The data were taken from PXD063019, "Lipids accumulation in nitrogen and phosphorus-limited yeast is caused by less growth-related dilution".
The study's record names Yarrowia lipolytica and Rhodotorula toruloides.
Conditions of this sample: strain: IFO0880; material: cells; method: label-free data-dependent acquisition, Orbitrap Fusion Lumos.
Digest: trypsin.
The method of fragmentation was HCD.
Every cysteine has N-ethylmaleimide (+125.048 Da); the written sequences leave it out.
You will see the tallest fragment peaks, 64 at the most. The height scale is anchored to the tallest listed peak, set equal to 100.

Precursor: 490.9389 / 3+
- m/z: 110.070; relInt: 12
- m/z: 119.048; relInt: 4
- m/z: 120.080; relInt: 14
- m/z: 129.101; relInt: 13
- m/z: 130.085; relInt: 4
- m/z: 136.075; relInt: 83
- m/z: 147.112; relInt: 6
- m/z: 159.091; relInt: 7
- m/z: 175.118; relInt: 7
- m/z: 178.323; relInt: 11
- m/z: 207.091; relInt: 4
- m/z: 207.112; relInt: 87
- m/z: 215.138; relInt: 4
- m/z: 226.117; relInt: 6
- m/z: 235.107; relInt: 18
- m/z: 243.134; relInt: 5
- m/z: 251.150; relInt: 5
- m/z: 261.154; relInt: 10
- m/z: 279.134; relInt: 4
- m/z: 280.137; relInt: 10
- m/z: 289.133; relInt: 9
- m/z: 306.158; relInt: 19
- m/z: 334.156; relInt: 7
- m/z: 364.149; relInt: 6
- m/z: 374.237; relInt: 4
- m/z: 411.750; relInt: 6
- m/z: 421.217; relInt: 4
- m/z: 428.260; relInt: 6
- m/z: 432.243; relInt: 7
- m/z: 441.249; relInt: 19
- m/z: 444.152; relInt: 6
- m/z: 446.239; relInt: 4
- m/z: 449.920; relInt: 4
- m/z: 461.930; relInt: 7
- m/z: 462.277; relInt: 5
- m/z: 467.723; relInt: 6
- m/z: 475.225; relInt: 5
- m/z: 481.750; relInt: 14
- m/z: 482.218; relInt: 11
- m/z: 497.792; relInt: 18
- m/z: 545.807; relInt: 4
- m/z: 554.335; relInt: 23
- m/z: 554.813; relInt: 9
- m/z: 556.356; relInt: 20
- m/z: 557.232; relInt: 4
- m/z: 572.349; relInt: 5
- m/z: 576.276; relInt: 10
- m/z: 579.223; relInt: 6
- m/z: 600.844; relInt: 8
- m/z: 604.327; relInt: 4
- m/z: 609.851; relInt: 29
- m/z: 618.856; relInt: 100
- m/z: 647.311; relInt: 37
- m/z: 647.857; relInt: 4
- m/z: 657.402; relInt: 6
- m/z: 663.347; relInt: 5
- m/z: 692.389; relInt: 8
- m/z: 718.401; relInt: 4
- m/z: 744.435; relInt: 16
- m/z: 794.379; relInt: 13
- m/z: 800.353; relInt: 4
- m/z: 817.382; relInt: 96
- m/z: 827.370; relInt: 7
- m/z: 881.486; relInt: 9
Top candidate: SFEIIHSTPGVRK
Confidence: 0.99
Modified residues: none
Molecular formula: C66H107N19O19
Monoisotopic mass: 1469.7991 Da
Error: -2.8 ppm
Intensity explained: 48%
Cleavages seen: 9 of 12
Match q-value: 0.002
Stretches of unproven order: P9-R12
Peak identities:
618.86	y11++
207.11	a2
609.85	y11-H2O++
554.34	y10++
556.36	y5
441.25	y8++
235.11	b2
497.79	y9++
744.44	y7
120.08	Imm-F
129.10	y1-H2O
110.07	Imm-H
881.49	y8
692.39	y12++
461.93	y12+++
432.24	y8-H2O++
147.11	y1
364.15	b3
657.40	y6
251.15	IH internal
243.13	EI internal
130.09	y1-NH3
215.14	EI-CO internal